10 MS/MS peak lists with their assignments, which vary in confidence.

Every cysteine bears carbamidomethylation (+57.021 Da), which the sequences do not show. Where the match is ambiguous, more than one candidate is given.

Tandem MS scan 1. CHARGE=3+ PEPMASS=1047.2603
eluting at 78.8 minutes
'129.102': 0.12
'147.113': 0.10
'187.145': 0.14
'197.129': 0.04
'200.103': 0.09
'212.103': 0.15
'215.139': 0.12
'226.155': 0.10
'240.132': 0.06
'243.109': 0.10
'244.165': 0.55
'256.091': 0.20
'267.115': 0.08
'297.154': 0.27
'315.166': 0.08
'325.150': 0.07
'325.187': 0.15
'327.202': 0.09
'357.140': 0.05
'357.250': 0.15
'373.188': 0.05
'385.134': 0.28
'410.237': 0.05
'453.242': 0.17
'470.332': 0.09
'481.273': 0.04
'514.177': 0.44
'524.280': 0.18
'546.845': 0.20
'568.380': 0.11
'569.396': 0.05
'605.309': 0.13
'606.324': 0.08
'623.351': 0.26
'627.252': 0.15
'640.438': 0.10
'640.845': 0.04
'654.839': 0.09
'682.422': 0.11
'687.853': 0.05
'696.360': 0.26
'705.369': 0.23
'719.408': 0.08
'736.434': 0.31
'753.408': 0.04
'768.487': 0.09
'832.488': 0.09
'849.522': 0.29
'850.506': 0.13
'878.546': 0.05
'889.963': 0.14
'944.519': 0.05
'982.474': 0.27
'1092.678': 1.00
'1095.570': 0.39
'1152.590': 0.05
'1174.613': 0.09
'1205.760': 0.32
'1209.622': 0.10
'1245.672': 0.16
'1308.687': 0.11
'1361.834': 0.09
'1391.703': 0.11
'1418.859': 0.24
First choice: [+26.0157]-NDEELNKLLGGVTIAQGGVLPNIQAVLLPK
P(correct): 0.90
Other contenders: none in contention
What each peak is: y1-H2O at 129.102, y1 at 147.113, int. TI-CO at 187.145, int. TI-H2O at 197.129, int. AQ at 200.103, int. PN at 212.103, int. TI at 215.139, y2-H2O at 226.155, int. QGG at 243.109, y2 at 244.165, b2 at 256.091, int. GGVT at 315.166, int. LPN at 325.187, int. LGGV at 327.202, a3 at 357.140, y3 at 357.250, b3 at 385.134, int. PNIQ at 453.242, y4 at 470.332, b4 at 514.177, int. PNIQA at 524.280, y10 2+ at 546.845, y5 at 569.396, b11 2+ at 605.309, int. PNIQAV at 623.351, b5 at 627.252, y6 at 640.438, b12 2+ at 654.839, b13-H2O 2+ at 696.360, b13 2+ at 705.369, b14-NH3 2+ at 753.408, y7 at 768.487, b17 2+ at 889.963, b8 at 982.474, y10 at 1092.678, b9 at 1095.570, b10 at 1152.590, y11 at 1205.760, b11 at 1209.622, b12 at 1308.687, y13 at 1361.834, b13-H2O at 1391.703, y14 at 1418.859

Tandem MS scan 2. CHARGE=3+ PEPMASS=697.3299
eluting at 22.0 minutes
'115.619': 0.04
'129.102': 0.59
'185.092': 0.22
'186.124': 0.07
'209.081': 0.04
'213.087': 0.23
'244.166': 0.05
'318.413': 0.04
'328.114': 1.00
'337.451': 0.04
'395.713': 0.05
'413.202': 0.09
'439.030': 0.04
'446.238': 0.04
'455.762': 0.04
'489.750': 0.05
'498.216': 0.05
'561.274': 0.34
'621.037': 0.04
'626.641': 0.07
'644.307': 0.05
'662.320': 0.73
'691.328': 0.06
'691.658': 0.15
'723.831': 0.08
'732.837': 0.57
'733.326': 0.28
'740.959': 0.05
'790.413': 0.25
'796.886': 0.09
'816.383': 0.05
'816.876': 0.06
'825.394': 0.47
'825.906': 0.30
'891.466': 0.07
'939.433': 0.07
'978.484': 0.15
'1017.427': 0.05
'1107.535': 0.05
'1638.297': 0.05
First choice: [+26.0157]-ADDLGKGGNEESTKTGNAGSR
P(correct): 0.90
Other contenders: none in contention
What each peak is: a2 at 185.092, int. GK at 186.124, b2 at 213.087, b3 at 328.114, y8 2+ at 395.713, y9 2+ at 446.238, y10 2+ at 489.750, b5 at 498.216, y6 at 561.274, y7-H2O at 644.307, y7 at 662.320, precursor-H2O 3+ at 691.328, precursor-NH3 3+ at 691.658, y15-H2O 2+ at 723.831, y15 2+ at 732.837, y8 at 790.413, y16 2+ at 796.886, y17-H2O 2+ at 816.383, y17-NH3 2+ at 816.876, y17 2+ at 825.394, y9 at 891.466, y19 2+ at 939.433, y10 at 978.484, y11 at 1107.535

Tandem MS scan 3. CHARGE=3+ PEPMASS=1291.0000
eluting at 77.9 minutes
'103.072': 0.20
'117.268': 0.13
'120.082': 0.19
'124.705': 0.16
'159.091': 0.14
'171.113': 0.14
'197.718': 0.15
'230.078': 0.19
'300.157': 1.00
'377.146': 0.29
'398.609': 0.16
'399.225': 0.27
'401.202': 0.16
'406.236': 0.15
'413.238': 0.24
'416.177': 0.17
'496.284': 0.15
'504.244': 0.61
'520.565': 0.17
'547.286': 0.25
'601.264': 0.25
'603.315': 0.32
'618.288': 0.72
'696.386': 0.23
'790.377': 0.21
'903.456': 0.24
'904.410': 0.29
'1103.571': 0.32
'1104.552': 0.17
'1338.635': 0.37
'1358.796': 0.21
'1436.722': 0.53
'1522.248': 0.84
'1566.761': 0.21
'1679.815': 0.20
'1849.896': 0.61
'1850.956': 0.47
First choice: LGEIVTTIPTIGFNVETVEYKNISFTVWDVGGQDK with an M+1 precursor
P(correct): 0.85
Other contenders: anything else (0.15)
What each peak is: imm. F at 120.082, imm. W at 159.091, b2 at 171.113, b3 at 300.157, int. GEIV at 399.225, b4 at 413.238, y5 at 504.244, y6 at 603.315, b7-H2O at 696.386, y8 at 904.410, y10 at 1104.552, y12 at 1338.635, y27 2+ at 1522.248, y30 2+ at 1679.815

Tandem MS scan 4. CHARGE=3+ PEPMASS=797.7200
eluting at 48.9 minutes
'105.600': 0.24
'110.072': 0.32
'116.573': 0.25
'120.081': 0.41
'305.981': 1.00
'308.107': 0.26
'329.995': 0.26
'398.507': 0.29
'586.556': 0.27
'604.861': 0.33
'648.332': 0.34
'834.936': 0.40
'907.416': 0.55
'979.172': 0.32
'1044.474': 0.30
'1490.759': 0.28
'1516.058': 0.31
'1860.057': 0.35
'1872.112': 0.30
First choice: GDFCIEVGKNLIHGSDSVESAR with an M+1 precursor
P(correct): 0.60
Other contenders: anything else (0.40)
What each peak is: imm. H at 110.072, imm. F at 120.081, y6 at 648.332, y16 2+ at 834.936, y9 at 907.416, y10 at 1044.474

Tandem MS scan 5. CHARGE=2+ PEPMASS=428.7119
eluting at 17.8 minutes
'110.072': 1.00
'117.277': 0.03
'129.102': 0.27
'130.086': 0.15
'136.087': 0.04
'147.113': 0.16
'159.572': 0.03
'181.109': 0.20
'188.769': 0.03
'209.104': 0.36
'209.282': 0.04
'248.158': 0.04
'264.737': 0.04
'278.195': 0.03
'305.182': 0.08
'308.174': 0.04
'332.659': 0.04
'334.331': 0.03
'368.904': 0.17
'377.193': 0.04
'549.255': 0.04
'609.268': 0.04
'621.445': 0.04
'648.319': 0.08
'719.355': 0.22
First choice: HAVS[+27.9949]EGTK
P(correct): 0.85
Other contenders: anything else (0.15)
What each peak is: imm. H at 110.072, y1-H2O at 129.102, y1-NH3 at 130.086, y1 at 147.113, a2 at 181.109, b2 at 209.104, y2 at 248.158, y3 at 305.182, b3 at 308.174, y5 at 549.255, b6 at 609.268, y6 at 648.319, y7 at 719.355

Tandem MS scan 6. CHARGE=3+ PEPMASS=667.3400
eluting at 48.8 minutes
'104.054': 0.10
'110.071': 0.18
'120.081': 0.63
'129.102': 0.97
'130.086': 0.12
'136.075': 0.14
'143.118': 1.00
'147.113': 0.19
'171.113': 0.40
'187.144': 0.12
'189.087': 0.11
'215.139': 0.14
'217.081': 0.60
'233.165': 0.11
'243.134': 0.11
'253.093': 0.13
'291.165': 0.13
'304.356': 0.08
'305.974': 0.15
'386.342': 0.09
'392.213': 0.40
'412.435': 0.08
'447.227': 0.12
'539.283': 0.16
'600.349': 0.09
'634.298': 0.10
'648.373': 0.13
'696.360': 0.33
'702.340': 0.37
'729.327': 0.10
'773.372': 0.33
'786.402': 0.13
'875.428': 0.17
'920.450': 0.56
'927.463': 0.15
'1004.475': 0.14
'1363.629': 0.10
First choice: AVEQHN[+0.9840]GKTIFAYFTGSK with an M+1 precursor
P(correct): 0.85
Other contenders: anything else (0.15)
What each peak is: imm. H at 110.071, imm. F at 120.081, y1-H2O at 129.102, y1-NH3 at 130.086, imm. Y at 136.075, a2 at 143.118, y1 at 147.113, b2 at 171.113, int. TI-CO at 187.144, int. TI at 215.139, int. HN[+0.9840] at 253.093, y3 at 291.165, y4 at 392.213, y5 at 539.283, y6 at 702.340, y7 at 773.372, y14 2+ at 786.402, y8 at 920.450

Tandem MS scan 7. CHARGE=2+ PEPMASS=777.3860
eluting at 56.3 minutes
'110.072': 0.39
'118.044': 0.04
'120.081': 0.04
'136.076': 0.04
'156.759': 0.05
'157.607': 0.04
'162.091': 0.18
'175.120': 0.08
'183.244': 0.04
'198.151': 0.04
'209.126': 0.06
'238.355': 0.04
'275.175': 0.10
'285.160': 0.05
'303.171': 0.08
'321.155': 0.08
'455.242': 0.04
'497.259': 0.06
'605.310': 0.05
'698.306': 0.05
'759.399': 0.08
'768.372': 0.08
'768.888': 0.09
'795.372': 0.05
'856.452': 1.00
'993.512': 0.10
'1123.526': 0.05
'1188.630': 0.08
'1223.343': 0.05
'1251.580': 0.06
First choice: [+42.0106]-FLEEHPGGEEVLR
P(correct): 0.35
Other contenders: anything else (0.65)
What each peak is: imm. H at 110.072, imm. F at 120.081, a1 at 162.091, y1 at 175.120, a2 at 275.175, b2-H2O at 285.160, b2 at 303.171, y9 2+ at 497.259, y7 at 759.399, precursor-H2O 2+ at 768.372, b6 at 795.372, y8 at 856.452, y9 at 993.512

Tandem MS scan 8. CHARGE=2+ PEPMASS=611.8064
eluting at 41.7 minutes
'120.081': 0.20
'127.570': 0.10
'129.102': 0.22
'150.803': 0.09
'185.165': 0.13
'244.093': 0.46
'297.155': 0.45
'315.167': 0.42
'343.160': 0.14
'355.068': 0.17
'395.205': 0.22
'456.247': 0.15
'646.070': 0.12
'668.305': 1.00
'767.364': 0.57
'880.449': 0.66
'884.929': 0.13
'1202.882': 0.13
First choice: ADGVLVGTDGRY
P(correct): 0.90
Other contenders: none in contention
What each peak is: b3 at 244.093, a4 at 315.167, b4 at 343.160, y3 at 395.205, b5 at 456.247, y6 at 668.305, y7 at 767.364, y8 at 880.449

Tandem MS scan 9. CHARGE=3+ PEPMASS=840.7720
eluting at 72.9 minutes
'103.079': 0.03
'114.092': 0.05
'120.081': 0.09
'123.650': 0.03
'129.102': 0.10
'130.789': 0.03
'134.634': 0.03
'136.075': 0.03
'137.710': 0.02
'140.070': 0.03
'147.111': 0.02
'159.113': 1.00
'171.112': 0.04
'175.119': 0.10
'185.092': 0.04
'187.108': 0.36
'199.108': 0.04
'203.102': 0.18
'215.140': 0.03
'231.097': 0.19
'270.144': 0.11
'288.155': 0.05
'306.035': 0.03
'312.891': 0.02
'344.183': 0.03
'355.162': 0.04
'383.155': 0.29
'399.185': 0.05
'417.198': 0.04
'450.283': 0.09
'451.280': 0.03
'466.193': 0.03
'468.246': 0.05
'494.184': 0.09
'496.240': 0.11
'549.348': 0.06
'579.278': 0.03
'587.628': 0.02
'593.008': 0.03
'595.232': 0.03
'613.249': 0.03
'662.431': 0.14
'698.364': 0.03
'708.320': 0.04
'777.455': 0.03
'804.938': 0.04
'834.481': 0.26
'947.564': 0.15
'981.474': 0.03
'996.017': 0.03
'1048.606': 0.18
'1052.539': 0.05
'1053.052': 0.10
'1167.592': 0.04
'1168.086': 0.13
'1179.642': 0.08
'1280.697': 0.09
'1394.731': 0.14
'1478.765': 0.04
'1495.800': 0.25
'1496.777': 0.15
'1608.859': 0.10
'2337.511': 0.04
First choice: SVTELN[-17.0265]GDIITNTMTLGDIVFKR
P(correct): 0.70
Other contenders: anything else (0.30)
What each peak is: imm. F at 120.081, a2 at 159.113, int. LG at 171.112, y1 at 175.119, b2 at 187.108, int. TE-CO at 203.102, int. IT at 215.140, int. TE at 231.097, b3-H2O at 270.144, b3 at 288.155, int. TEL at 344.183, int. LN[-17.0265]GD at 383.155, b4-H2O at 399.185, b4 at 417.198, y3 at 450.283, y4 at 549.348, y5 at 662.431, y6 at 777.455, y14 2+ at 804.938, y7 at 834.481, y8 at 947.564, y18 2+ at 996.017, y9 at 1048.606, y19 2+ at 1052.539, y21 2+ at 1167.592, y10 at 1179.642, y11 at 1280.697, y12 at 1394.731, y13-NH3 at 1478.765, y13 at 1495.800, y14 at 1608.859

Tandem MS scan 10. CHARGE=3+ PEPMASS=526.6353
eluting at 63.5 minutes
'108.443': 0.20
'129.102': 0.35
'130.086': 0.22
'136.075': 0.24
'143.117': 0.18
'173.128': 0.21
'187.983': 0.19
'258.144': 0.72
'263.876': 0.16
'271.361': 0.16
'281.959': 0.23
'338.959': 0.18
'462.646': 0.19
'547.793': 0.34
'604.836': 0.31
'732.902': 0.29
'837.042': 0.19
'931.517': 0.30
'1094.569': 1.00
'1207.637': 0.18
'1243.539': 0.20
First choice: ISGLIYEETRGVLK
P(correct): 0.90
Other contenders: none in contention
What each peak is: y1-H2O at 129.102, y1-NH3 at 130.086, imm. Y at 136.075, a2 at 173.128, b3 at 258.144, y9 2+ at 547.793, y13 2+ at 732.902, y8 at 931.517, y9 at 1094.569

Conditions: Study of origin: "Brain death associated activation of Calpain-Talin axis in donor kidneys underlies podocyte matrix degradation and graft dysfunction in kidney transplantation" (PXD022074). The biological source of the sample is Homo sapiens. The study asks whether proteolytic degradation of podocyte cytoskeletal proteins in kidneys donated after brain death relates to post-transplant graft dysfunction. Pooled donor kidney biopsies from suboptimal and good outcome groups were separated by SDS-PAGE, and gel lanes were cut into slices for protein topography and migration analysis (PROTOMAP). Each pool was run in two aliquot lanes. Digestion was done with trypsin. Instrument = Q Exactive HF.